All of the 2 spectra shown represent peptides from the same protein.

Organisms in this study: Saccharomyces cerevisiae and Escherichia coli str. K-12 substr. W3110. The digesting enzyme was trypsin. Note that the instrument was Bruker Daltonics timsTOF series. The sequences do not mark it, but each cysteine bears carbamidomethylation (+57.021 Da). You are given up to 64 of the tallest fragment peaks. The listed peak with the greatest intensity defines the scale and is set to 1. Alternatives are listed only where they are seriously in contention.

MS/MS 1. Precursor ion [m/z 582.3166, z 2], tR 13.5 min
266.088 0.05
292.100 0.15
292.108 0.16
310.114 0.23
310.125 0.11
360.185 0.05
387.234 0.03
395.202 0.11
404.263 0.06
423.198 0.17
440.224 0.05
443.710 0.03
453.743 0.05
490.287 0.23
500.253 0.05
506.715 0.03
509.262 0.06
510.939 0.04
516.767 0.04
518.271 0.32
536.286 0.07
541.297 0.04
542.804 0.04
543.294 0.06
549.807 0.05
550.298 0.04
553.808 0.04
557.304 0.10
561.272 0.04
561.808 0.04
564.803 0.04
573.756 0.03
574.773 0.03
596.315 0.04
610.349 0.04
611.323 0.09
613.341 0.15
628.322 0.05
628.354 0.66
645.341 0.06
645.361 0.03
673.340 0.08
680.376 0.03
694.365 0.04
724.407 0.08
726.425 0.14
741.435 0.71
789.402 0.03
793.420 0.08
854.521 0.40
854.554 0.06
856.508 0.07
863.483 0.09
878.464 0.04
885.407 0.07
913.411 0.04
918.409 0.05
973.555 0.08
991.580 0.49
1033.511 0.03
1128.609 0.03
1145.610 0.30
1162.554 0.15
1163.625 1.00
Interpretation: GDHLLHSTRK
Reliability: 0.99
Peak identities: 292.100 (b3-18); 310.114 (b3); 387.234 (y3-17); 395.202 (a4); 404.263 (y3); 423.198 (b4); 500.253 (b9-18^2+); 509.262 (b9^2+); 518.271 (b5-18); 536.286 (b5); 553.808 (y9^2+); 610.349 (y5-18); 611.323 (y5-17); 628.354 (y5); 673.340 (b6); 724.407 (y6-17); 741.435 (y6); 854.521 (y7); 991.580 (y8); 1163.625 (precursor)

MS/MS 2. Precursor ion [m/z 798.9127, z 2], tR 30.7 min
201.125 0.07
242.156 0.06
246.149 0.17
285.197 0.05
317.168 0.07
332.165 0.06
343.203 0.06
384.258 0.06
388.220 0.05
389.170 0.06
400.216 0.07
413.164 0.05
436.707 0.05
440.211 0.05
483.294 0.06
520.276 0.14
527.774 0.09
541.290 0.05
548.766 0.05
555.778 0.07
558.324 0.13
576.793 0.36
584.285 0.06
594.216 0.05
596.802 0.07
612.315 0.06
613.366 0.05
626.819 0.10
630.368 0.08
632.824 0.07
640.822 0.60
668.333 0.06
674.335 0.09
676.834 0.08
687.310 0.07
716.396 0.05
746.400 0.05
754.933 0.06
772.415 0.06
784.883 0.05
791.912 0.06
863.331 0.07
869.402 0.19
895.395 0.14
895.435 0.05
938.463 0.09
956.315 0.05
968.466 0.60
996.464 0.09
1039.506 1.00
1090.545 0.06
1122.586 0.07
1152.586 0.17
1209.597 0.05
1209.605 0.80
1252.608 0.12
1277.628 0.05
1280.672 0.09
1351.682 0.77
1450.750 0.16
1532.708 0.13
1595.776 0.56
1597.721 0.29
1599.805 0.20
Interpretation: KDVNPDEAVAIGAAVQ
Reliability: 0.99
Peak identities: 246.149 (y2); 343.203 (b3); 388.220 (y4); 413.164 (int(PDEA)); 440.211 (b4-17); 541.290 (y6-17); 558.324 (y6); 576.793 (b11^2+); 596.802 (b12-17^2+); 640.822 (b13^2+); 869.402 (b8); 968.466 (b9); 1039.506 (b10); 1122.586 (y12-18); 1152.586 (b11); 1209.605 (b12); 1280.672 (b13); 1351.682 (b14); 1450.750 (b15)

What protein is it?
Chaperone protein DnaK (dnaK, P0A6Z0, Escherichia coli).

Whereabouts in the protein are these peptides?
KDVNPDEAVAIGAAVQ (363-378), GDHLLHSTRK (539-548).

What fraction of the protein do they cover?
The protein has 638 residues and they cover 26 of them (4%).